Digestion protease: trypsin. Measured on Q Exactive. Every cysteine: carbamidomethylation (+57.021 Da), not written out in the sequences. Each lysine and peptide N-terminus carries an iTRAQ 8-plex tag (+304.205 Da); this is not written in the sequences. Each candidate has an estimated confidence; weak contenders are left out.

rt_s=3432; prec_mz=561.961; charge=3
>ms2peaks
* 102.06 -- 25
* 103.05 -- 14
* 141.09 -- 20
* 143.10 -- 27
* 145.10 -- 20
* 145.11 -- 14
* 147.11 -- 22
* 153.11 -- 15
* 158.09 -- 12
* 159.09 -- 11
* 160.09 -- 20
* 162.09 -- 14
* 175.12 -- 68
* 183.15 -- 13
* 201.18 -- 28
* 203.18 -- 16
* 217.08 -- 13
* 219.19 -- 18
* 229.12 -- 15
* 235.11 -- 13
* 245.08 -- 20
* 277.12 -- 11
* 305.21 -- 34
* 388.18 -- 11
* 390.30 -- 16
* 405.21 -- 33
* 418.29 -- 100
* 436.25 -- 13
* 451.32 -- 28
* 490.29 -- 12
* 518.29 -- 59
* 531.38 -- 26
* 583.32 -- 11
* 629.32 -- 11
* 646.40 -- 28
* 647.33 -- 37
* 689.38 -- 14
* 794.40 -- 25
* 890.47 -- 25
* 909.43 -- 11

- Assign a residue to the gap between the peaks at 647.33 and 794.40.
  The step is 147.07; phenylalanine (F) has residue mass 147.07 and matches it.

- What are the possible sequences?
  IIDEDFELTER
Confidence: 99%

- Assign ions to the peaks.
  {"102.06": "imm E", "158.09": "y1-NH3", "175.12": "y1", "217.08": "internal-DE-CO", "229.12": "internal-ID", "245.08": "internal-DE", "277.12": "internal-FE", "388.18": "y3-NH3", "390.30": "a1", "405.21": "y3", "418.29": "b1", "518.29": "y4", "531.38": "b2", "629.32": "y5-H2O", "646.40": "b3", "647.33": "y5", "794.40": "y6", "890.47": "b5", "909.43": "y7"}